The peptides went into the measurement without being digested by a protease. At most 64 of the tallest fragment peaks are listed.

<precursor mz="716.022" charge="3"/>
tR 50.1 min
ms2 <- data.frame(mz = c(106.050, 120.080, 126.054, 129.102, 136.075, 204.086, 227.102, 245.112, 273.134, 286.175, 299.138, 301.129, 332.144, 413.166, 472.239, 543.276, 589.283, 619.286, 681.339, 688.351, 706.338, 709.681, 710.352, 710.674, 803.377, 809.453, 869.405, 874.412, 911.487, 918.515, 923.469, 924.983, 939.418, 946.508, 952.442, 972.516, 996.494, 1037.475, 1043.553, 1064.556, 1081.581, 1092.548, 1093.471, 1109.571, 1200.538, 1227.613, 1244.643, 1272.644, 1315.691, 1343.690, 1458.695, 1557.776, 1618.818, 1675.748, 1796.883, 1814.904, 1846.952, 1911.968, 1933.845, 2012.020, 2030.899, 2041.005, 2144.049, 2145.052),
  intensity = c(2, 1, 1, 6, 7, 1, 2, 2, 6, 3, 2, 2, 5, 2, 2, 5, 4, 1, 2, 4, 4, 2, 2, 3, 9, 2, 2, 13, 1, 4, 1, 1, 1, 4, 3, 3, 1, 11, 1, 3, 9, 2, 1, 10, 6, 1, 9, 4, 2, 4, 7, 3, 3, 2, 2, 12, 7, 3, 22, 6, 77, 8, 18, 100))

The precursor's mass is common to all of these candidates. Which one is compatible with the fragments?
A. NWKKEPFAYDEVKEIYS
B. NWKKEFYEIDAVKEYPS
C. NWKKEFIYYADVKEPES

Which one? C, NWKKEFIYYADVKEPES. Series b and y, matched ions: 4 for A, 5 for B and 19 for C.

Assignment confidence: 99%
Assigned peaks:
106.050,y1
120.080,imm. F
136.075,imm. Y
273.134,a2
301.129,b2
332.144,y3
472.239,internal-DVKE
589.283,y5
688.351,y6
710.352,precursor-NH3³⁺
803.377,y7
874.412,y8
918.515,a7
923.469,y15²⁺
946.508,b7
1037.475,y9
1081.581,a8
1092.548,b8-NH3
1109.571,b8
1200.538,y10
1244.643,a9
1272.644,b9
1343.690,b10
1458.695,b11
1557.776,b12
1796.883,b14-H2O
1814.904,b14
1911.968,b15
2041.005,b16